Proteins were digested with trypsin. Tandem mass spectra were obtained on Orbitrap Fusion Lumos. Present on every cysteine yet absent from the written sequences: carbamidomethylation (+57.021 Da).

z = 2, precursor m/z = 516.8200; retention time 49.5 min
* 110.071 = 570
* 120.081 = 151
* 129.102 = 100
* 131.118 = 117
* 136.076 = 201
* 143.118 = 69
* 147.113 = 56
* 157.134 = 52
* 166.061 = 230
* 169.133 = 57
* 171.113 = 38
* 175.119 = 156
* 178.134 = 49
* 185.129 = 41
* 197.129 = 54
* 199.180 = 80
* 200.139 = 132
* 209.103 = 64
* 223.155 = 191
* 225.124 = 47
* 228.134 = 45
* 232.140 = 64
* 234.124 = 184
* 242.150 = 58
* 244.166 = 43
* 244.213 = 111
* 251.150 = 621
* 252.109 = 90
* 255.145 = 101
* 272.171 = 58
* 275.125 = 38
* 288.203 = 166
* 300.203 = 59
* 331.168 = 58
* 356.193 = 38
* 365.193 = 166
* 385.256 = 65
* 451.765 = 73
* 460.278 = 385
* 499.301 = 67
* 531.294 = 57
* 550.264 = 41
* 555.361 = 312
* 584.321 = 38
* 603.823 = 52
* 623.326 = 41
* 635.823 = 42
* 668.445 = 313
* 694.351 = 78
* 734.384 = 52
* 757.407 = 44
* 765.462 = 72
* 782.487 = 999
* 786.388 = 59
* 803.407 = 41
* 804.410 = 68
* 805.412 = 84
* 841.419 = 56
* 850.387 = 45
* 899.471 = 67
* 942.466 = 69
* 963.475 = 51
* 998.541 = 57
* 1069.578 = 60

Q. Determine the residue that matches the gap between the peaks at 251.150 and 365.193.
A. Gap of 114.043 observed, consistent with residue mass 114.043 for asparagine (N).

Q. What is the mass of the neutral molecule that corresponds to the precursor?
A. Result 1031.625 Da; calc: (m/z − 1.00728) × 2.

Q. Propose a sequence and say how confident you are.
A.
#1 LHNLGILPR: 0.99

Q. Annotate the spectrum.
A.
- y7, 782.487
- b2, 251.150
- imm H, 110.071
- y8^2, 460.278
- y6, 668.445
- y5, 555.361
- a2, 223.155
- b3, 365.193
- y1, 175.119
- internal-NL-CO, 200.139
- y2-NH3, 255.145
- internal-HN, 252.109
- y8-NH3^2, 451.765
- y7-NH3, 765.462
- internal-LG-CO, 143.118
- y3, 385.256
- y2, 272.171
- internal-NL, 228.134
- internal-LG, 171.113

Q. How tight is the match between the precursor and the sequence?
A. Calculated m/z 516.8193 implies an error of +1.4 ppm.

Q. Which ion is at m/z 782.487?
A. For m/z 782.487, the assignment is y7: the last 7 residues (NLGILPR), charge 1+.